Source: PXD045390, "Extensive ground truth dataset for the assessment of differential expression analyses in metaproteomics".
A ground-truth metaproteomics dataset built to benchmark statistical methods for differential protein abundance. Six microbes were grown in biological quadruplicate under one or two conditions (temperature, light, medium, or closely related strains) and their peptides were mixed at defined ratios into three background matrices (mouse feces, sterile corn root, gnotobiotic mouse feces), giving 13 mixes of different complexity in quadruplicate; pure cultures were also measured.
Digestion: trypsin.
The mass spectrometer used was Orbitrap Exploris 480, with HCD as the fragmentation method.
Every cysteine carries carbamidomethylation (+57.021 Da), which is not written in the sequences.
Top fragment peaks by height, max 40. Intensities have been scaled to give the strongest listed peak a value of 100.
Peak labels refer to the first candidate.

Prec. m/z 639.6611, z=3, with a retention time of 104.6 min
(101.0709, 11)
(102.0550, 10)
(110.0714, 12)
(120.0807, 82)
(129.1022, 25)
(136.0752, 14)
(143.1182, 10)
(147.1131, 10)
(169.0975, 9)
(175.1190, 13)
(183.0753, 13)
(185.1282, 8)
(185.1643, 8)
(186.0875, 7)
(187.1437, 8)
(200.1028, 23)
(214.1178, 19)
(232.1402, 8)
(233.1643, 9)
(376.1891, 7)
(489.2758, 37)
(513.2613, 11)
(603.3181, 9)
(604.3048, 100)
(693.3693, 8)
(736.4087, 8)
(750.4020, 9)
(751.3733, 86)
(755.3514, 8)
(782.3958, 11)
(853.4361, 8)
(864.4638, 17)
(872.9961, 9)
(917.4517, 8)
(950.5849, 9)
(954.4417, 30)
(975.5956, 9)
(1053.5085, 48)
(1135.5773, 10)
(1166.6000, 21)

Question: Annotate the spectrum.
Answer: 604.3048 y6 | 751.3733 y7 | 120.0807 imm(F) | 1053.5085 b10 | 489.2758 y5 | 954.4417 b9 | 200.1028 b2 | 1166.6000 b11 | 864.4638 y8 | 183.0753 b2-NH3 | 175.1190 y1 | 110.0714 imm(H) | 101.0709 imm(Q) | 782.3958 b7 | 1135.5773 y11 | 693.3693 y13++ | 232.1402 y2 | 376.1891 y7++

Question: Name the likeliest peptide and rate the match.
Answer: AQNFAHLGDVLFN(deam)GSIGR
Conf.: 0.99
Other possibilities: none